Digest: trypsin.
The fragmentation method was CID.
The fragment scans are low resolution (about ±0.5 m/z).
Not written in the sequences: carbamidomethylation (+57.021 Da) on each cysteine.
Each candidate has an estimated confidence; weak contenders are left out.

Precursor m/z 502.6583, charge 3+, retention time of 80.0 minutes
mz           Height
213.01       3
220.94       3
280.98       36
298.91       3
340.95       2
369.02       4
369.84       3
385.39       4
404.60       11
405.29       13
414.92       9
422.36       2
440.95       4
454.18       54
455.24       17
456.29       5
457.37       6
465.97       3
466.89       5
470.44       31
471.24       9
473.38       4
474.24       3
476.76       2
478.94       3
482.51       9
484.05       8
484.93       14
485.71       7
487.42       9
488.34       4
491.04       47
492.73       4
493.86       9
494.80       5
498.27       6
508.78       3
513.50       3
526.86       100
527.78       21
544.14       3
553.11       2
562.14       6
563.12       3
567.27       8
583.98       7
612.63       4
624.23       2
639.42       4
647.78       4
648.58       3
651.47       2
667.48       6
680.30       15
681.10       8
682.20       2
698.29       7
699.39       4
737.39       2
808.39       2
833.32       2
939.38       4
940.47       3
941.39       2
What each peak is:
y4 454.18
y5 567.27
y6 698.29
y7++ 385.39
b7 737.39
b8 808.39
b8++ 404.60
b9 939.38
b9++ 470.44
b10++ 526.86
b13++ or y6-H2O 680.30
y4 M+1 455.24
y6 M+1 699.39
b9 M+1 940.47
Top candidate: RILGLLAAMLPPIK (0.50); RILGLLAAMLPPLK (0.50)
Neutral mass: 1504.953 Da